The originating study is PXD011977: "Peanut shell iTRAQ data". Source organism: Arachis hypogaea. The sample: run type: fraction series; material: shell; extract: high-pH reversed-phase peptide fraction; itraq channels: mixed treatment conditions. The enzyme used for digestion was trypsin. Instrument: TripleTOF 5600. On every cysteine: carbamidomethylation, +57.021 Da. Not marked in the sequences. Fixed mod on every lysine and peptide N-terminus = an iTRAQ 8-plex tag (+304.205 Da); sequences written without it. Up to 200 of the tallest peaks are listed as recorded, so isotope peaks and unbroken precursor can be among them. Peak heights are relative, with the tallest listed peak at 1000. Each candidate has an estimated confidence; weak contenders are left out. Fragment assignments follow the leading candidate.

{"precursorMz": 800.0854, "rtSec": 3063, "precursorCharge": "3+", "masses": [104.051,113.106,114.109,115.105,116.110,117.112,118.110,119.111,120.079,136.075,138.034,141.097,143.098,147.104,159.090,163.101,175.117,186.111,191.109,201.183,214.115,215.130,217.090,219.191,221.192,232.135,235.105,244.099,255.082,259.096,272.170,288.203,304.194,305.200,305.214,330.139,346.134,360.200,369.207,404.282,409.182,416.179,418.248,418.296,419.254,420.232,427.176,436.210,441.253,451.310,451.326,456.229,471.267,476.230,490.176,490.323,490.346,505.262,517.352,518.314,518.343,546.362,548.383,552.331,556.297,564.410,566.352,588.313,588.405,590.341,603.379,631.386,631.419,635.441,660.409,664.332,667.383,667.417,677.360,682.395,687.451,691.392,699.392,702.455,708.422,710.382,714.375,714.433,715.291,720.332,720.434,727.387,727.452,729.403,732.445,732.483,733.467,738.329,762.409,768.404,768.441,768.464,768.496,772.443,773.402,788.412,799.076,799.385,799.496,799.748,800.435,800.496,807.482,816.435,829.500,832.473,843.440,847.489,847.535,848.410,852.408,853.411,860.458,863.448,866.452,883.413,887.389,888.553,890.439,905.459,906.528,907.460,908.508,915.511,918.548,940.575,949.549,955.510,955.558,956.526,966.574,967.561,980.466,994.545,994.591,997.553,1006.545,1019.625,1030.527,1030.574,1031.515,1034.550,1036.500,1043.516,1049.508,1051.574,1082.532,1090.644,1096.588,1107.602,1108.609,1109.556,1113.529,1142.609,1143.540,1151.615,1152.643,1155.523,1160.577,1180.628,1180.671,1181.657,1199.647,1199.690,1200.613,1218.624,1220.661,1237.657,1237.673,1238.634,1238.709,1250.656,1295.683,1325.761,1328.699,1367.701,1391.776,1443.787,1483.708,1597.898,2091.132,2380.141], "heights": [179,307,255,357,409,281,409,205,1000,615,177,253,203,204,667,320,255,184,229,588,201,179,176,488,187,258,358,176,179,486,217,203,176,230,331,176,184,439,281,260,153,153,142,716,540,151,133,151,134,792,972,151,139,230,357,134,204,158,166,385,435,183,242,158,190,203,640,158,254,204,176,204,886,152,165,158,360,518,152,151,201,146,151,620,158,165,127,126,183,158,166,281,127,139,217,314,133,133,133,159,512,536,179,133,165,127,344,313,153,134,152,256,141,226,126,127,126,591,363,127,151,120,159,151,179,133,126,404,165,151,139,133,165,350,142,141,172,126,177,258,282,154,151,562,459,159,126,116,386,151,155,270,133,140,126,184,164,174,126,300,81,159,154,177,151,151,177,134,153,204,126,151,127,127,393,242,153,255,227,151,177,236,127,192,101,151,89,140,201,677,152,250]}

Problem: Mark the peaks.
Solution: 451.326 -> y1, 631.419 -> b3, 159.090 -> Imm-W, 566.352 -> y2, 847.489 -> b5, 994.545 -> b6, 419.254 -> b1, 768.441 -> y4, 118.110 -> reporter, 116.110 -> reporter, 1030.527 -> y6, 518.314 -> b2, 667.383 -> y3, 115.105 -> reporter, 490.176 -> WGMD internal, 915.511 -> y5, 305.214 -> whole tag, 113.106 -> reporter, 117.112 -> reporter, 114.109 -> reporter, 1237.657 -> b8, 732.445 -> b4, 119.111 -> reporter, 1180.628 -> b7, 1483.708 -> b10, 104.051 -> Imm-M, 490.323 -> a2, 714.433 -> b4-H2O

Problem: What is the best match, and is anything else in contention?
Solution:
#1 NVLTN[+0.9840]FWGMDFTTDK - 99%

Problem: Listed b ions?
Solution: b1, b2, b3, b4, b5, b6, b7, b8 and b10.

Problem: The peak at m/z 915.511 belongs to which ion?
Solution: m/z 915.511: y5, the last 5 residues (FTTDK), charge 1+.

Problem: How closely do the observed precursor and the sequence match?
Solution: The expected m/z is 800.0785, making the error +8.7 ppm.